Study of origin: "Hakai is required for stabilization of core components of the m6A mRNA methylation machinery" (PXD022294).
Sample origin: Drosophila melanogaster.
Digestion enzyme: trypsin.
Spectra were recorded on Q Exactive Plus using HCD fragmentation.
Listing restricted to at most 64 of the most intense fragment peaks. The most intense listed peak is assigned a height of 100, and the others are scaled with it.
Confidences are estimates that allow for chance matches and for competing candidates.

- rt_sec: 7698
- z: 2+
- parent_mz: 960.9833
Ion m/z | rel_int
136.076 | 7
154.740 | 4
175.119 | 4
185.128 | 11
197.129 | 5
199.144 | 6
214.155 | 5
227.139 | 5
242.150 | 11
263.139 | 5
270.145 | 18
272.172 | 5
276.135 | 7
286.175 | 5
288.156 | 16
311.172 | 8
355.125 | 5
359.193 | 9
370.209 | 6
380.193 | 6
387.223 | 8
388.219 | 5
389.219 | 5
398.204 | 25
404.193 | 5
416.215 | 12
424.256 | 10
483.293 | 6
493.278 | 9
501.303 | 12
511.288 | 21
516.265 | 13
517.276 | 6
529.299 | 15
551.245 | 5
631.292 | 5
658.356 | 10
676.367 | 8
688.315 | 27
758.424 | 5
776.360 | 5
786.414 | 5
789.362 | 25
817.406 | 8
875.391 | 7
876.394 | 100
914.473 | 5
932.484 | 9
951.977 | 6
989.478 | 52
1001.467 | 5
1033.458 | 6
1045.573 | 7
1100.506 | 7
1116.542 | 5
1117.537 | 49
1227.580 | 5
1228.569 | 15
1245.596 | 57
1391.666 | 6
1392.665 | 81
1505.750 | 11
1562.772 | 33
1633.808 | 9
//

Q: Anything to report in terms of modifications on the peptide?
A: Yes. Present: a heavy SILAC label on R18.

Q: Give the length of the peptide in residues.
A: It has 18 residues.

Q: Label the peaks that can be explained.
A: y1 at 185.128, int. QI-CO at 214.155, int. QI at 242.150, b3-H2O at 270.145, int. FQ at 276.135, y2 at 286.175, b3 at 288.156, b4 at 359.193, int. QQI at 370.209, y3 at 387.223, a5 at 388.219, int. LFQ at 389.219, b5-H2O at 398.204, int. FQQ at 404.193, b5 at 416.215, a6 at 501.303, b6-H2O at 511.288, y4 at 516.265, int. LFQQ at 517.276, b6 at 529.299, y5 at 631.292, b7-H2O at 658.356, b7 at 676.367, y6 at 688.315, b8-H2O at 786.414, y7 at 789.362, y15++ at 817.406, y8 at 876.394, b9-H2O at 914.473, b9 at 932.484, p-H2O++ at 951.977, y9 at 989.478, b10 at 1045.573, y10-NH3 at 1100.506, y10 at 1117.537, y11-H2O at 1227.580, y11-NH3 at 1228.569, y11 at 1245.596, y12 at 1392.665, y13 at 1505.750, y14 at 1562.772, y15 at 1633.808

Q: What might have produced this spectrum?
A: {"SSIAGLFQQISTGDETTR[Label:13C(6)15N(4)]": "99%"}

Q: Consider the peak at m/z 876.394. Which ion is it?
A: Ion: y8. m/z: 876.394. Corresponds to the last 8 residues (STGDETTR), charge 1+.

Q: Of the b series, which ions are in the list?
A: b3, b4, b5, b6, b7, b9 and b10.